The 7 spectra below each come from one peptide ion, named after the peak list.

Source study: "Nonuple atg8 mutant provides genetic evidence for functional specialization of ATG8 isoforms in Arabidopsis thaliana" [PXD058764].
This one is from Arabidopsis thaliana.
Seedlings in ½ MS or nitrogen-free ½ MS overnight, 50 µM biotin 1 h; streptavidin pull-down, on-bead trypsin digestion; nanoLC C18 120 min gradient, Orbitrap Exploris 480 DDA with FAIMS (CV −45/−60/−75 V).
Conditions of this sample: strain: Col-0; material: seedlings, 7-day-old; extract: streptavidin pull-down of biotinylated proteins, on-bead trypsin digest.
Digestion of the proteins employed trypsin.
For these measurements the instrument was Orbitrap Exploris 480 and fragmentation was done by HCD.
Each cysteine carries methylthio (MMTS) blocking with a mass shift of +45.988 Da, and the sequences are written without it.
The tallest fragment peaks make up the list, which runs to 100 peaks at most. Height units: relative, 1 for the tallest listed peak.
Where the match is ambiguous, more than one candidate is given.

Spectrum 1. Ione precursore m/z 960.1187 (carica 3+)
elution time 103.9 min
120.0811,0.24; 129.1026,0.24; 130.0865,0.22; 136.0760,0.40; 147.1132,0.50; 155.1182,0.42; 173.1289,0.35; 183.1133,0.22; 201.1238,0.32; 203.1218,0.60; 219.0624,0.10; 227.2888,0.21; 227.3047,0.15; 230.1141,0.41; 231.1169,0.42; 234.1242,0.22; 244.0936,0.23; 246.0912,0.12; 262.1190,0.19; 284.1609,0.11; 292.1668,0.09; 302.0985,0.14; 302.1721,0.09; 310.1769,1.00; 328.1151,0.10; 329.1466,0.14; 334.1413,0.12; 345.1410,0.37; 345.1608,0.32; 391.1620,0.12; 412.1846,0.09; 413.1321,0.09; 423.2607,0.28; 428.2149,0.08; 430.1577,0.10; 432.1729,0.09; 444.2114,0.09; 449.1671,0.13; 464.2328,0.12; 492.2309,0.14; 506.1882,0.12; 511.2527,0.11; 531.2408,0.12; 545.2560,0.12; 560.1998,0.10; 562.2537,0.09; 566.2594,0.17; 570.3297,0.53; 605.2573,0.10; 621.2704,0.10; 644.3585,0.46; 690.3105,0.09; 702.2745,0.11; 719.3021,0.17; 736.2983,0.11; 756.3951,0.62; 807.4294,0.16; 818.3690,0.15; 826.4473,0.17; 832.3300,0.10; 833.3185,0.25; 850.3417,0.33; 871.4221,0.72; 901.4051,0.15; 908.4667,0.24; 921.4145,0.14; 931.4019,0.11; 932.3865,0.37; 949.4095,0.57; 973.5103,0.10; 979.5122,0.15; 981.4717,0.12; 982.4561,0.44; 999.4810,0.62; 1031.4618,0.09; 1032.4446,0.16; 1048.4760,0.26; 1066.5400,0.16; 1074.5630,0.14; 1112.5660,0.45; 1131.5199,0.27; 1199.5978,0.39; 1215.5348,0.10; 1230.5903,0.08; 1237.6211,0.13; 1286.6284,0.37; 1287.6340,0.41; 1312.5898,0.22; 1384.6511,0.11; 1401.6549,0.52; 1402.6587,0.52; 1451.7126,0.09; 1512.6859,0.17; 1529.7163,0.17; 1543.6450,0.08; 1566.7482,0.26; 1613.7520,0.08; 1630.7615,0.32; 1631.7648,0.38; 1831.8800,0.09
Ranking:
* VVDREQVFTYVDDPCSATYPLMQR - probable
Fragment ions: 120.0811 [Imm-F], 136.0760 [Imm-Y], 644.3585 [y5], 807.4294 [y6], 826.4473 [b7], 908.4667 [y7], 973.5103 [b8], 979.5122 [y8], 1066.5400 [y9], 1074.5630 [b9], 1131.5199 [y19-H2O 2+], 1215.5348 [y10], 1237.6211 [b10], 1312.5898 [y11], 1451.7126 [b12], 1566.7482 [b13]

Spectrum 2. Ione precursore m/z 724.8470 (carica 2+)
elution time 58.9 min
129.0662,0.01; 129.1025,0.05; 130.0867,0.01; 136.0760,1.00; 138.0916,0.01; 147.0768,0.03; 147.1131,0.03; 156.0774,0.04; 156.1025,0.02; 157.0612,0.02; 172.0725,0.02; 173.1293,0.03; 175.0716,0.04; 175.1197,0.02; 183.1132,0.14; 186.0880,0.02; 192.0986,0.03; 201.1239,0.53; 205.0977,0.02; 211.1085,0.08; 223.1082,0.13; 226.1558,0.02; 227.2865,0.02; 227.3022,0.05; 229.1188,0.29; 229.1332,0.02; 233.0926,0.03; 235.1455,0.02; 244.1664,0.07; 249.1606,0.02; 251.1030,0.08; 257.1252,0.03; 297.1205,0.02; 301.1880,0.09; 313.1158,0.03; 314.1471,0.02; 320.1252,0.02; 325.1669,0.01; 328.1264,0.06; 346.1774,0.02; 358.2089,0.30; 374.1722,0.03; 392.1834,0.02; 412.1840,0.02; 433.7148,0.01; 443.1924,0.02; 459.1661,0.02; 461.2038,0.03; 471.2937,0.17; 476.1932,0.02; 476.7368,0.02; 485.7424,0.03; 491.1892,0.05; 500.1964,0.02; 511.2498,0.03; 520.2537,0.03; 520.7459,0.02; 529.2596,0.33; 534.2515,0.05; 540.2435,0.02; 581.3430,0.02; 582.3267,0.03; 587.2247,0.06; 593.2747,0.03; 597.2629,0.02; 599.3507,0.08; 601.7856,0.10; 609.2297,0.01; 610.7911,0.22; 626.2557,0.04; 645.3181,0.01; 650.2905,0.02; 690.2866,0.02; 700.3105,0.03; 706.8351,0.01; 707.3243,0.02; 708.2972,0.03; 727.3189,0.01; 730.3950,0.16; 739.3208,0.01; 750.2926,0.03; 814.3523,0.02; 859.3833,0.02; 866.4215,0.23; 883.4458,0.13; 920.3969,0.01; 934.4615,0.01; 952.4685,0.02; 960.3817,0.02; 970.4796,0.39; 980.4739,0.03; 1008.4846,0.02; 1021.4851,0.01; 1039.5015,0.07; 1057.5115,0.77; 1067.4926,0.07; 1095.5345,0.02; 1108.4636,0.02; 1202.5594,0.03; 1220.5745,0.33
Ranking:
* EVYSSHM[Oxidation]QLGGPK - probable
* EVYSSH[Oxidation]MQLGGPK - outside chance
The doubt is over which residue is modified.
Fragment ions (first sequence): 129.1025 [y1-H2O], 130.0867 [y1-NH3], 136.0760 [Imm-Y], 147.0768 [internal SS-CO], 147.1131 [y1], 157.0612 [internal SS-H2O], 175.0716 [internal SS], 201.1239 [a2], 211.1085 [b2-H2O], 223.1082 [internal YS-CO], 226.1558 [y2-H2O], 229.1188 [b2], 233.0926 [internal YS-H2O], 244.1664 [y2], 251.1030 [internal YS], 301.1880 [y3], 358.2089 [y4], 374.1722 [b3-H2O], 392.1834 [b3], 433.7148 [y8-NH3 2+], 459.1661 [internal SSHM[Oxidation]], 461.2038 [b4-H2O], 471.2937 [y5], 476.7368 [y9-H2O 2+], 485.7424 [y9 2+], 500.1964 [internal SHM[Oxidation]Q], 520.2537 [y10-H2O 2+], 520.7459 [y10-NH3 2+], 529.2596 [y10 2+], 582.3267 [y6-NH3], 599.3507 [y6], 601.7856 [y11-H2O 2+], 610.7911 [y11 2+], 866.4215 [y8-NH3], 883.4458 [y8], 952.4685 [y9-H2O], 960.3817 [b8-H2O], 970.4796 [y9], 1039.5015 [y10-H2O], 1057.5115 [y10], 1202.5594 [y11-H2O], 1220.5745 [y11]

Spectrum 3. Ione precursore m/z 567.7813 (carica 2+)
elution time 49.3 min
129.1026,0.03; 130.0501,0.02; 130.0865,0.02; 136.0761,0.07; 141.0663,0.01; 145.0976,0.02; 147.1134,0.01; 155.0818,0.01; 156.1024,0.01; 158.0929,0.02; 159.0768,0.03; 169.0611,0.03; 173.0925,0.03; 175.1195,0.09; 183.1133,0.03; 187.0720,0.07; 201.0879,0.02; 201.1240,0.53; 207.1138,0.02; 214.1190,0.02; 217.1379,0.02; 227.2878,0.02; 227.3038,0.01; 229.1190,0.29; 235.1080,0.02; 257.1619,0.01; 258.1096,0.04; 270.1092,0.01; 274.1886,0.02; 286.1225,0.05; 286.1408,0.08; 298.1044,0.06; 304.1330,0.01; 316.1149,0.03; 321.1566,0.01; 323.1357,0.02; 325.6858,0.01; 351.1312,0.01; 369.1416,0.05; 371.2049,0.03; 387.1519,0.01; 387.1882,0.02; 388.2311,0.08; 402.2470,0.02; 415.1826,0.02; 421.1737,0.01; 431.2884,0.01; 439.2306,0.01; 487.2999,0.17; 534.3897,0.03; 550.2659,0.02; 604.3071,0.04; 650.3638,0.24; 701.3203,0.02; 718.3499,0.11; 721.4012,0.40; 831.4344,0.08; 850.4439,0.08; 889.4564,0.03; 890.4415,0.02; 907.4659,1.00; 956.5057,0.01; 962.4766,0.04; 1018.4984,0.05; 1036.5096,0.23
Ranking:
* ATMLNSDLNR - probable
Fragment ions: 145.0976 [a2], 155.0818 [b2-H2O], 158.0929 [y1-NH3], 173.0925 [b2], 175.1195 [y1], 286.1225 [b3-H2O], 304.1330 [b3], 402.2470 [y3], 604.3071 [y5], 701.3203 [y6-NH3], 718.3499 [y6], 831.4344 [y7], 962.4766 [y8]

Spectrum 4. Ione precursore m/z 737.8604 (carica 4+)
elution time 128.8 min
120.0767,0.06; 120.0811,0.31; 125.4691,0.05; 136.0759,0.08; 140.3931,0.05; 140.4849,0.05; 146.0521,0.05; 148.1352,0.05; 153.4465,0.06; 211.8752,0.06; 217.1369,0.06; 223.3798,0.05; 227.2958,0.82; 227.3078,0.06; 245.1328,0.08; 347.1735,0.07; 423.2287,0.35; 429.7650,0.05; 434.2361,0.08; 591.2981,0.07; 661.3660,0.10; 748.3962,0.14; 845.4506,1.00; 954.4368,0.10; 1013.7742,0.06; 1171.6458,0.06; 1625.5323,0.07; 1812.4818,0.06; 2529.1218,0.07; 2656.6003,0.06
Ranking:
* LMFAQFSELVNDFYNNGLPSNLTASR - probable
Fragment ions: 120.0811 [Imm-F], 136.0759 [Imm-Y], 217.1369 [a2], 245.1328 [b2], 347.1735 [internal FAQ], 423.2287 [y8 2+], 434.2361 [y4], 591.2981 [b5], 661.3660 [y6], 748.3962 [y7], 845.4506 [y8], 954.4368 [b8]

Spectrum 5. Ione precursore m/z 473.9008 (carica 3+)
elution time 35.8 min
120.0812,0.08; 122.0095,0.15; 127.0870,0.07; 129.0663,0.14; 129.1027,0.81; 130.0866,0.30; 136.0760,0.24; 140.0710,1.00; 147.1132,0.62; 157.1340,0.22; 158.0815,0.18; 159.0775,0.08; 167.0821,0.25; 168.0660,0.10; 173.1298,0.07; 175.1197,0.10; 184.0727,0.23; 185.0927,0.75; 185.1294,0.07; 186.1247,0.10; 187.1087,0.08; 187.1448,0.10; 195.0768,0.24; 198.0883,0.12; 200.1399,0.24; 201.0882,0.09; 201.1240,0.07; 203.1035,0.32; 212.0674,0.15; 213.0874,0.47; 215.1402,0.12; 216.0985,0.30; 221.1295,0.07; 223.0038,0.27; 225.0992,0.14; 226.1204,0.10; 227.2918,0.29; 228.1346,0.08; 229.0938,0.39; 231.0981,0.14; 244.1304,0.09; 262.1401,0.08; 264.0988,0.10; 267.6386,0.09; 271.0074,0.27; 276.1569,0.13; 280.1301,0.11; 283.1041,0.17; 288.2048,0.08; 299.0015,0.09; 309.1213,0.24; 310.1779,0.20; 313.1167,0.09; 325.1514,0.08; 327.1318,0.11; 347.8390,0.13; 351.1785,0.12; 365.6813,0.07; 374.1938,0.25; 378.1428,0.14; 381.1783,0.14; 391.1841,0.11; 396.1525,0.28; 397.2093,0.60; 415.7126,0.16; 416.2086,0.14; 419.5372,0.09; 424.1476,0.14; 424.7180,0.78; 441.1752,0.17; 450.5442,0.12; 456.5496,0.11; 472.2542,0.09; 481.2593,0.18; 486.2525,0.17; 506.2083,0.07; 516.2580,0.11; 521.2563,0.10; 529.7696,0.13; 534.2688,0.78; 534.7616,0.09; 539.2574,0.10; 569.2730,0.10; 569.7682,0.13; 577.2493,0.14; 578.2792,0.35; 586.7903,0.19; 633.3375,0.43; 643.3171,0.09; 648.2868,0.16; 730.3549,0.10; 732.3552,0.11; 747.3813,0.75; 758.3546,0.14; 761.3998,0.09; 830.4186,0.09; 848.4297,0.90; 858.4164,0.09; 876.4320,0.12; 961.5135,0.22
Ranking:
* ETNNLTNVHSYK - secure
Fragment ions: 129.1027 [y1-H2O], 130.0866 [y1-NH3], 136.0760 [Imm-Y], 147.1132 [y1], 187.1448 [internal LT-CO], 198.0883 [internal TN-H2O], 200.1399 [internal NL-CO], 203.1035 [a2], 213.0874 [b2-H2O], 215.1402 [internal LT], 216.0985 [internal TN], 225.0992 [internal HS], 228.1346 [internal NL], 229.0938 [internal NN], 231.0981 [b2], 267.6386 [y4 2+], 310.1779 [y2], 327.1318 [b3-H2O], 351.1785 [internal NVH], 365.6813 [y6-NH3 2+], 374.1938 [y6 2+], 397.2093 [y3], 415.7126 [y7-H2O 2+], 416.2086 [y7-NH3 2+], 424.7180 [y7 2+], 441.1752 [b4-H2O], 472.2542 [y8-H2O 2+], 481.2593 [y8 2+], 516.2580 [y4-H2O], 529.7696 [y9-NH3 2+], 534.2688 [y4], 586.7903 [y10-NH3 2+], 633.3375 [y5], 730.3549 [y6-NH3], 747.3813 [y6], 830.4186 [y7-H2O], 848.4297 [y7], 961.5135 [y8]

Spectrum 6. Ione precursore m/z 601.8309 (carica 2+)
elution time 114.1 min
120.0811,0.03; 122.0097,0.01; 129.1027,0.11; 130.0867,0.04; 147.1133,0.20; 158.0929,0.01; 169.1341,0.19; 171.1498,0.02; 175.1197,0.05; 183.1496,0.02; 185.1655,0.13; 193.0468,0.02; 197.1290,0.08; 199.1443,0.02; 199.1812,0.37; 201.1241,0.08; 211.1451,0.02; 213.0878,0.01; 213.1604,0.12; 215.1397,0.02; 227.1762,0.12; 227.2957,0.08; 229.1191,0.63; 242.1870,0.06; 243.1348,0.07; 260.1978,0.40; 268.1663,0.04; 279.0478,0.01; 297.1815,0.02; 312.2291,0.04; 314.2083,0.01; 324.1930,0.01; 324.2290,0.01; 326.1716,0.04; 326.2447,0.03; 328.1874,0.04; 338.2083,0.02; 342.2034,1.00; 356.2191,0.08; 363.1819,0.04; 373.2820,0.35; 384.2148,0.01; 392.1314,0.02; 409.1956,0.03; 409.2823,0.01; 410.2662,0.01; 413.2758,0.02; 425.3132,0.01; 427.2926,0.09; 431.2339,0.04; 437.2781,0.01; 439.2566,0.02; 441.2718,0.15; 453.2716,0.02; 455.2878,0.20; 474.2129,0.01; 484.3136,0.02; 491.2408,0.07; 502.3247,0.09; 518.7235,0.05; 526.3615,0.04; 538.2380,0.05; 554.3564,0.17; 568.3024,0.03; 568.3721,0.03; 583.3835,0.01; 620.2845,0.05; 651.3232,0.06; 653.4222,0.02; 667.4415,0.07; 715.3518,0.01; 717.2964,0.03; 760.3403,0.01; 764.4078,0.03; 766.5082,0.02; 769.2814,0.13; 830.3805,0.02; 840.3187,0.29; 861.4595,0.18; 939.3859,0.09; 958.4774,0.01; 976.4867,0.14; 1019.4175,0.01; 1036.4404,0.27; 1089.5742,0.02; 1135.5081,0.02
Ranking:
* LIDPLLECLK - secure
Fragment ions: 129.1027 [y1-H2O], 130.0867 [y1-NH3], 147.1133 [y1], 199.1812 [a2], 227.1762 [b2], 242.1870 [y2-H2O], 260.1978 [y2], 314.2083 [a3], 324.1930 [b3-H2O], 324.2290 [internal PLL], 326.1716 [internal IDP], 338.2083 [internal LLE-H2O], 342.2034 [b3], 356.2191 [internal LLE], 392.1314 [internal LEC], 409.1956 [y3], 431.2339 [y7 2+], 439.2566 [b4], 453.2716 [internal PLLE], 538.2380 [y4], 651.3232 [y5], 715.3518 [internal PLLECL], 764.4078 [y6], 861.4595 [y7], 958.4774 [y8-H2O], 976.4867 [y8], 1089.5742 [y9]

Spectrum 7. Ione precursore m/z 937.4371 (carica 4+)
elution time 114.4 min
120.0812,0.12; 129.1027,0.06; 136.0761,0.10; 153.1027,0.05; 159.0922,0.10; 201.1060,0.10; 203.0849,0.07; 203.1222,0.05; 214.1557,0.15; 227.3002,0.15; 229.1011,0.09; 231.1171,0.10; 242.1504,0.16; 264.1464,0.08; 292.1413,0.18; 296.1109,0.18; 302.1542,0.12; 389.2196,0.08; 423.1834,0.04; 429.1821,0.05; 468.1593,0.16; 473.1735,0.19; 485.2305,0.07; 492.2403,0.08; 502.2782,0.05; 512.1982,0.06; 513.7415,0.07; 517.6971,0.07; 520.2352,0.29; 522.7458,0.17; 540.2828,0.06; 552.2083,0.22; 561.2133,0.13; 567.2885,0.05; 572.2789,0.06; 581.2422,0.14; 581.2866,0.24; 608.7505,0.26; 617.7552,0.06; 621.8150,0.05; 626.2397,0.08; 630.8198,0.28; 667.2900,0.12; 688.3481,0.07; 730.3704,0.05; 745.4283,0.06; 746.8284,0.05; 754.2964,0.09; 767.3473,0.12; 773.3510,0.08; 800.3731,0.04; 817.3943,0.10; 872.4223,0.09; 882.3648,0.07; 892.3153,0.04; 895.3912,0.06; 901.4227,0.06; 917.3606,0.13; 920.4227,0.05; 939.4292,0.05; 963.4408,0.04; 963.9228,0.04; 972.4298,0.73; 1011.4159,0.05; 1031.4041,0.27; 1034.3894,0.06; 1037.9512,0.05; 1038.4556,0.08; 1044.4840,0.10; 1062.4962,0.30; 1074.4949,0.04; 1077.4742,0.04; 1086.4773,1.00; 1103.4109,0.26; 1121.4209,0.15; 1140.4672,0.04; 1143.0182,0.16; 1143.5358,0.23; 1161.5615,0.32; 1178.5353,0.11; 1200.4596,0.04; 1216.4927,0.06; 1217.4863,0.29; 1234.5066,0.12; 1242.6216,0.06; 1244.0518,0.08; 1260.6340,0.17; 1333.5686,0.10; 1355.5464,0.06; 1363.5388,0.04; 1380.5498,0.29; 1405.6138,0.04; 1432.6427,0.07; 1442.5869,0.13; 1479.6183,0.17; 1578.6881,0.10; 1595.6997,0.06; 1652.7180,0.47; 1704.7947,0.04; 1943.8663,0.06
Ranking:
* QIFPAMETSGVVMAIPMPGHPISSQEEDSVLGDCK - secure
Fragment ions: 120.0812 [Imm-F], 129.1027 [y1-H2O], 201.1060 [internal PM-CO], 203.0849 [internal AM], 203.1222 [internal VM-CO], 214.1557 [a2], 229.1011 [internal PM], 231.1171 [internal VM], 242.1504 [b2], 292.1413 [internal PGH], 296.1109 [y2], 302.1542 [internal VMA], 389.2196 [b3], 423.1834 [internal MPGH], 429.1821 [internal PAME], 468.1593 [y4], 502.2782 [internal PGHPI], 520.2352 [internal PMPGH], 540.2828 [b5-NH3], 581.2422 [y5], 688.3481 [b6], 767.3473 [y7], 800.3731 [b7-NH3], 817.3943 [b7], 882.3648 [y8], 895.3912 [y16 2+], 901.4227 [b8-NH3], 963.9228 [y18-NH3 2+], 972.4298 [y18 2+], 1011.4159 [y9], 1037.9512 [y19 2+], 1038.4556 [y19 2+ iso1], 1044.4840 [b10-H2O], 1062.4962 [b10], 1077.4742 [y20-H2O 2+], 1086.4773 [y20 2+], 1140.4672 [y10], 1143.0182 [y21 2+], 1161.5615 [b11], 1178.5353 [y22 2+], 1242.6216 [b12-H2O], 1244.0518 [y23 2+], 1260.6340 [b12], 1355.5464 [y12], 1442.5869 [y13], 1652.7180 [y15], 1943.8663 [y18]